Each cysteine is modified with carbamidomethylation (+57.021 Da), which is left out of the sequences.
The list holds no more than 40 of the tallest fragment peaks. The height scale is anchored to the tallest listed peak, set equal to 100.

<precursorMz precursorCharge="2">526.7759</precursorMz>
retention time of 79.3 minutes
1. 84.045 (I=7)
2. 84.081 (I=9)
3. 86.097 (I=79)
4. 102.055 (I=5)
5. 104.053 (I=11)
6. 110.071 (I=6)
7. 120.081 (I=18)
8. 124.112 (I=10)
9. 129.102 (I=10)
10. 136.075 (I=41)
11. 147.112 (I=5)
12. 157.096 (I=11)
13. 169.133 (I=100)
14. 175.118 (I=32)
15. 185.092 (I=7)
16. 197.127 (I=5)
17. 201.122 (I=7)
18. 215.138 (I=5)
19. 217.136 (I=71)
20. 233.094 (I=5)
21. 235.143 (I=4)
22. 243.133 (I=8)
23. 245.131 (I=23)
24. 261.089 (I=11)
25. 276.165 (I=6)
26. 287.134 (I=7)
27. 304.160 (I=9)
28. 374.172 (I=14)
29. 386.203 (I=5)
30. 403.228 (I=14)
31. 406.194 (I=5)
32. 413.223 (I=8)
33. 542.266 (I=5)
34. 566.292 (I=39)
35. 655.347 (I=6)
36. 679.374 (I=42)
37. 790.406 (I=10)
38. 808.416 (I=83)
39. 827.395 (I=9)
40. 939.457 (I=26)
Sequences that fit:
1. LMELYVER (secure)
Modified residues: none | Mass error: +0.0 ppm
Peak assignments:
- imm(E-H2O), 84.045
- imm(L/I), 86.097
- imm(E), 102.055
- imm(M), 104.053
- imm(Y), 136.075
- y1, 175.118
- EL-CO internal, 215.138
- a2, 217.136
- ME-CO internal, 233.094
- EL internal, 243.133
- b2, 245.131
- ME internal, 261.089
- y2-NH3, 287.134
- y2, 304.160
- b3, 374.172
- y3-NH3, 386.203
- y3, 403.228
- ELY internal, 406.194
- y4, 566.292
- y5, 679.374
- y6-H2O, 790.406
- y6, 808.416
- y7, 939.457

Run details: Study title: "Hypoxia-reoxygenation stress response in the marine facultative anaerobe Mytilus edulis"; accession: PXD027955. The sample analysed here came from Mytilus edulis. Sample details: material: digestive gland mitochondria; extract: phosphoprotein enrichment; treatment: normoxic control. Enzyme used for proteolysis: trypsin. Acquisition instrument: Q Exactive.